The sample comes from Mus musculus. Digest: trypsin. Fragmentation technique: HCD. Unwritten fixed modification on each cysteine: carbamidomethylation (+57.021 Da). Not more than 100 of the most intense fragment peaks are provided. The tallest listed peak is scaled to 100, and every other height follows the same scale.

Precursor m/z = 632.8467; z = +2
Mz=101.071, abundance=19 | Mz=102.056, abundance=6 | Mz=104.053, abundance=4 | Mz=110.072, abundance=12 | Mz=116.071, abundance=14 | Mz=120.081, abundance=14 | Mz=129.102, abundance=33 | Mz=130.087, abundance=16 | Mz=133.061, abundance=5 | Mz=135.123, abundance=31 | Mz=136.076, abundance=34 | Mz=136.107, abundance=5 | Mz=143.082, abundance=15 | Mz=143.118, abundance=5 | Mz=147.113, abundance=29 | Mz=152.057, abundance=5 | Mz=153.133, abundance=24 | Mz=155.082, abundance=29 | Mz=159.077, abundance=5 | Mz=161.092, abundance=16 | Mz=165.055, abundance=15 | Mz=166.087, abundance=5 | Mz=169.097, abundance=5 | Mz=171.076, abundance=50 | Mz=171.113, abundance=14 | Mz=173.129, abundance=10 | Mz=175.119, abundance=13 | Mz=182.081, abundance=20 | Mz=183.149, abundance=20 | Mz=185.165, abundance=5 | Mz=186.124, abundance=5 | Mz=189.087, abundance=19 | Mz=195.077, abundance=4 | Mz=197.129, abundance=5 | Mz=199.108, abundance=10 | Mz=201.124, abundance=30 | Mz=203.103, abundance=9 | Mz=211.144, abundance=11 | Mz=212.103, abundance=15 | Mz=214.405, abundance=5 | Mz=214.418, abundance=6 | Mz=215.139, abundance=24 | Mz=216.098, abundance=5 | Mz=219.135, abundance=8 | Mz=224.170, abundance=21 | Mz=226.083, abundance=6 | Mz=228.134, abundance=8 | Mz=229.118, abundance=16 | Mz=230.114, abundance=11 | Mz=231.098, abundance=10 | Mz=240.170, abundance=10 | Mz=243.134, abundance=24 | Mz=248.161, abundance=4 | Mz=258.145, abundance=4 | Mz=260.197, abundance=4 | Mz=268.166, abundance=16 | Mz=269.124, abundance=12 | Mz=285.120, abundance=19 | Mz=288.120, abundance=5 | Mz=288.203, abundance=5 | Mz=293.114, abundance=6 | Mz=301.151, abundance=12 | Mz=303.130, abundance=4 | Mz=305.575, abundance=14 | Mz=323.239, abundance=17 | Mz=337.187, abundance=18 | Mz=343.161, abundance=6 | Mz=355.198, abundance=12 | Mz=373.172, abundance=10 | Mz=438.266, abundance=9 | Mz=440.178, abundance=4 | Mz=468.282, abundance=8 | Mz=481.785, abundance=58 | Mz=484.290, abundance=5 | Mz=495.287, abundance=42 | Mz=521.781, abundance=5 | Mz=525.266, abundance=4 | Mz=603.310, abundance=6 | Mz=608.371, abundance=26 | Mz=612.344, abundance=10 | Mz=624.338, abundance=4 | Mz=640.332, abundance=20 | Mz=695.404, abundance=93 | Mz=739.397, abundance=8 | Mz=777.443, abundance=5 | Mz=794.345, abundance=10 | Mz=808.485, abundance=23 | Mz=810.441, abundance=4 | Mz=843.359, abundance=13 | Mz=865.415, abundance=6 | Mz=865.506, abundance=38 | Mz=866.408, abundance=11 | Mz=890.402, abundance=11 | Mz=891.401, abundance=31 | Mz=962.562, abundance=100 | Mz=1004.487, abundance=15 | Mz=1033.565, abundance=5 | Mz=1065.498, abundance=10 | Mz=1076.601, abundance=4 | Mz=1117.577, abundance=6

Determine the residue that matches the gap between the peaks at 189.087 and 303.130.
Gap of 114.043 observed, consistent with residue mass 114.043 for asparagine (N).

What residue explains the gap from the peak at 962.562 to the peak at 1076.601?
The spacing comes out at 114.039. That corresponds to asparagine (N), residue mass 114.043.

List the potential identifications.
STNPGISIGDVAK(+6) [99%]

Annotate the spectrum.
135.123 = y1-H2O; 136.107 = y1-NH3; 153.133 = y1; 161.092 = a2; 171.076 = b2-H2O; 189.087 = b2; 224.170 = y2; 258.145 = int. GIS; 268.166 = int. PGI; 269.124 = int. NPG; 285.120 = b3-H2O; 303.130 = b3; 323.239 = y3; 343.161 = int. GDVA; 355.198 = int. PGIS; 373.172 = int. SIGD; 438.266 = y4; 440.178 = b5-NH3; 468.282 = int. PGISI; 481.785 = y10^2; 495.287 = y5; 608.371 = y6; 624.338 = parent-NH3^2; 695.404 = y7; 808.485 = y8; 865.506 = y9; 962.562 = y10; 1076.601 = y11